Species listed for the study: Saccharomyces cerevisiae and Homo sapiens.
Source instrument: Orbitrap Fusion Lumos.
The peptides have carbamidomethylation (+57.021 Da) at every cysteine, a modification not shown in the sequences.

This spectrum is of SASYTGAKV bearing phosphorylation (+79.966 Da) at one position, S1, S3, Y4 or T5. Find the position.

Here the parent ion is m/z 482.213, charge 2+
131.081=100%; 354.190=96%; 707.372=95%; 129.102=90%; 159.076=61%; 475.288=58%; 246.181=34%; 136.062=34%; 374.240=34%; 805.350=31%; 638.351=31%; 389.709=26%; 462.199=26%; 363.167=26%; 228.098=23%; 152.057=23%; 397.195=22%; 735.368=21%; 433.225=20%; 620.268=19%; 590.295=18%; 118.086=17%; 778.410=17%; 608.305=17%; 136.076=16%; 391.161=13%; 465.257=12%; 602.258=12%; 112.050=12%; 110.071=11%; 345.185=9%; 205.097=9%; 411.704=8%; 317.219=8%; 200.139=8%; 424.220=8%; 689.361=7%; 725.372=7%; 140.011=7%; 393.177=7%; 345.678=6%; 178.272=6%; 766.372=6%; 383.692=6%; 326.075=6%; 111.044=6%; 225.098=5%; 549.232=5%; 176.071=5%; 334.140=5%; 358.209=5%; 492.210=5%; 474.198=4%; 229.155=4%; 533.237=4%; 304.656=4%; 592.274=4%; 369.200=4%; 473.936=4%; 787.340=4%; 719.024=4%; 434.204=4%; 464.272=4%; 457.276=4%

Compatible with b3 at 326.075 and y6 at 638.351: S3. Not compatible: Y4. The evidence from b2 at 159.076 and y7 at 805.350 fits S3 and not S1. S3 fits b3 at 326.075, y5 at 475.288 and y6 at 638.351; the alternative, T5, fails to. The site is S3, that is, SAS(ph)YTGAKV.

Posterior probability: 0.98
Peak labels:
* 118.086 = y1
* 246.181 = y2
* 317.219 = y3
* 374.240 = y4
* 475.288 = y5
* 638.351 = y6
* 805.350 = y7
* 159.076 = b2
* 326.075 = b3
* 229.155 = y2-NH3
* 457.276 = y5-H2O
* 707.372 = y7-H3PO4
* 787.340 = y7-H2O
* 354.190 = y7-H3PO4++
* 778.410 = y8-H3PO4
* 389.709 = y8-H3PO4++
* 228.098 = b3-H3PO4
* 391.161 = b4-H3PO4
* 492.210 = b5-H3PO4
* 549.232 = b6-H3PO4
* 620.268 = b7-H3PO4
* 131.081 = a2
* 433.225 = p-H3PO4++
* 200.139 = internal-AK
* 358.209 = internal-TGAK
* 393.177 = internal-YTGA
* 136.076 = imm(Y)